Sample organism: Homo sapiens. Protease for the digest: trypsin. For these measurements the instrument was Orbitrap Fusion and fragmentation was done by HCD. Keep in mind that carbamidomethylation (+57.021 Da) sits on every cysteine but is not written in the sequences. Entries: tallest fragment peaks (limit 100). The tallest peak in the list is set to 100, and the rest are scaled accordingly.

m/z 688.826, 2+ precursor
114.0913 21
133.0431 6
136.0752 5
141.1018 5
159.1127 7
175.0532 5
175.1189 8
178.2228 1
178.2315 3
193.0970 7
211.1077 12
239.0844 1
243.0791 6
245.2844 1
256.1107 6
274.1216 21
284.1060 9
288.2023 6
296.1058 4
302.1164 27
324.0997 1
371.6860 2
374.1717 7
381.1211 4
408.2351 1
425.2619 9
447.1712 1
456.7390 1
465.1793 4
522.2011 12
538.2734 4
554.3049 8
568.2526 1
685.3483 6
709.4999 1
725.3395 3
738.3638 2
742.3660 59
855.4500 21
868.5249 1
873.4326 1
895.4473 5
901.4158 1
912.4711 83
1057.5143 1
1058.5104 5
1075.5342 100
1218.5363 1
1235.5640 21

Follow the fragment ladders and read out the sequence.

The uncharged mass of the precursor at m/z 688.826 (2+) is 1375.637 Da.

y series | from C-terminus | start H2O + H+ (19.018):
y1 175.1189: +156.1011 = R
y2 288.2023: +113.0834 = L/I
y3 425.2619: +137.0596 = H
y4 554.3049: +129.0430 = E
y5 685.3483: +131.0434 = M
y6 742.3660: +57.0177 = G
y7 855.4500: +113.0840 = L/I
y8 912.4711: +57.0211 = G
y9 1075.5342: +163.0631 = Y
y10 1235.5640: +160.0298 = C(+57.02)
How far from the last y ion to MH+? 141.08 = V with the terminal +42.01

The b-ion series, read from the N-terminus, with a start of 1.007 (one proton):
b2 302.1164: +301.1091 = possibly D + W (order not shown)
b3 465.1793: +163.0629 = Y
b4 522.2011: +57.0218 = G

matched_peptide = (ac)-VCYGLGMEHLR; calculated_mass = 1375.638 Da. Caveat: nothing in these steps tells L from I.

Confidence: fairly confident, 85%
Ions assigned: 175.1189 (y1 +R); 288.2023 (y2 +L); 425.2619 (y3 +H); 554.3049 (y4 +E); 685.3483 (y5 +M); 742.3660 (y6 +G); 371.6860 (y6++); 855.4500 (y7 +L); 912.4711 (y8 +G); 456.7390 (y8++); 1075.5342 (y9 +Y); 538.2734 (y9++); 1235.5640 (y10 +C); 302.1164 (b2 +(ac)-VC); 465.1793 (b3 +Y); 522.2011 (b4 +G); 408.2351 (y3-NH3); 725.3395 (y6-NH3); 895.4473 (y8-NH3); 1057.5143 (y9-H2O); 1058.5104 (y9-NH3); 1218.5363 (y10-NH3); 284.1060 (b2-H2O); 447.1712 (b3-H2O); 114.0913 (a1); 274.1216 (a2); 296.1058 (CY-CO internal); 324.0997 (CY internal); 381.1211 (CYG internal); 133.0431 (C(cam) immonium); 136.0752 (Y immonium)